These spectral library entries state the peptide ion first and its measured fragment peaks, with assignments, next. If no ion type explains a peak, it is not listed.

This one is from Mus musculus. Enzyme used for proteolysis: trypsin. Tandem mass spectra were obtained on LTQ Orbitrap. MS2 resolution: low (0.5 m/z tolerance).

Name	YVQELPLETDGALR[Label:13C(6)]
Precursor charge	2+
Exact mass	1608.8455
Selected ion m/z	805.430
# mz,RelativeIntensity,Annotation
977.58,100,y9
633.30,26,b5
1090.74,13,y10
674.52,8,y12++
520.25,7,b4
796.60,6,parent-H2O++
1219.64,6,y11
615.38,5,b5-H2O
605.32,5,a5
502.33,3,b4-H2O
972.60,3,b8
391.35,2,b3
521.31,2,b4 M+1
973.49,2,b8 M+1
//
Certainty: secure, 99%